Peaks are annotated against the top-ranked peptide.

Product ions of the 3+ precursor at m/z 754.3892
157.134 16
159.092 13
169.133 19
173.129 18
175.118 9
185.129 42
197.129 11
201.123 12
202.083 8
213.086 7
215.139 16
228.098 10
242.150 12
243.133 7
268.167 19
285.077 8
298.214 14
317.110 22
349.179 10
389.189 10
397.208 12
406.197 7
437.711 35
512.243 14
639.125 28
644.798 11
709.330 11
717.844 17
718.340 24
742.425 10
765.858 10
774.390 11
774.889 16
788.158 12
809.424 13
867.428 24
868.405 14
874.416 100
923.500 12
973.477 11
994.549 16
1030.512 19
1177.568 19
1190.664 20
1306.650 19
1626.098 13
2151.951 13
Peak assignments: 874.416 is y7, 185.129 is b2, 437.711 is y7 2+, 867.428 is y14 2+, 718.340 is y12 2+ iso1, 1177.568 is y10, 169.133 is internal-VP-CO, 1030.512 is y9, 717.844 is y12 2+, 157.134 is a2, 774.889 is y13 2+ iso1, 215.139 is internal-LT, 298.214 is b3, 512.243 is y4, 159.092 is W immonium, 242.150 is internal-LQ, 774.390 is y13 2+, 644.798 is y11-H2O 2+, 197.129 is internal-VP, 973.477 is y8, 709.330 is y12-NH3 2+, 389.189 is y6 2+, 765.858 is y13-NH3 2+, 349.179 is y3, 175.118 is y1
Possible sequences:
1) LALTEWLQEFGVPHQYSSR - secure
Mods: none
Formula: C104H153N27O30
Calculated monoisotopic mass: 2260.1277 Da
Precursor error: +8.0 ppm
Bond coverage: 13 of 18
Protein: Protein O-GlcNAcase (Oga, Q9EQQ9)
Location: 382-400

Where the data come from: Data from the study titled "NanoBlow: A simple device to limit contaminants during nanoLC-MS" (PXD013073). Source organism: Mus musculus. Sample conditions: material: brain tryptic digest; dose: 100 ng peptide injected. Proteins were cut into peptides with trypsin. The spectra come from Q Exactive, and fragmentation was by HCD.